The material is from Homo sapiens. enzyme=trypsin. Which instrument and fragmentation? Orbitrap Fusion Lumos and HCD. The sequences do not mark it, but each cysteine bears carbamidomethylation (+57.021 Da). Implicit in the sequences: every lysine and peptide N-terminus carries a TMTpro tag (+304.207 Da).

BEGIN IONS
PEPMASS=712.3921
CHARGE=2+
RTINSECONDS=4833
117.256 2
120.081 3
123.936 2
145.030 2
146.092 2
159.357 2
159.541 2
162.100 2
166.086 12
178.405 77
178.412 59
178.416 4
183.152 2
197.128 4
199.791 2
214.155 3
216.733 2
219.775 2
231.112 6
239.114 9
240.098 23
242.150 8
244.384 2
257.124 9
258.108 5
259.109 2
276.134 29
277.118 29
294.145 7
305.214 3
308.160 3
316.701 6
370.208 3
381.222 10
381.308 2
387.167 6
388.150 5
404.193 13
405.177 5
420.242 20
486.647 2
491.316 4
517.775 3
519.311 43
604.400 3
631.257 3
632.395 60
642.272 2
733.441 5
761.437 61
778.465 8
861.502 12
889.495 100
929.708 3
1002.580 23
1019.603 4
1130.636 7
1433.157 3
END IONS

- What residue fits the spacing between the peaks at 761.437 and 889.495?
  Here the gap is 128.058, a match for glutamine (Q) with its residue mass of 128.059.

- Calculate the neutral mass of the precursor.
  1422.770 Da, obtained as 2 × (m/z − 1.00728).

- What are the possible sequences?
  DVLEQIQQF (very high, 99%)

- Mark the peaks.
  166.086 → y1
294.145 → y2
420.242 → b1
519.311 → b2
632.395 → b3
761.437 → b4
889.495 → b5
1002.580 → b6
1130.636 → b7
276.134 → y2-H2O
277.118 → y2-NH3
404.193 → y3-H2O
405.177 → y3-NH3
491.316 → a2
604.400 → a3
733.441 → a4
861.502 → a5
214.155 → int QI-CO
240.098 → int EQ-H2O
242.150 → int QI
257.124 → int QQ
258.108 → int EQ
370.208 → int QIQ
120.081 → immonium F
305.214 → intact tag

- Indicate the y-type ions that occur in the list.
  y1 and y2.

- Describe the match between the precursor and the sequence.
  The calculated value is m/z 712.3912, and the resulting error is +1.2 ppm.

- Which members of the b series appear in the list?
  b1, b2, b3, b4, b5, b6 and b7.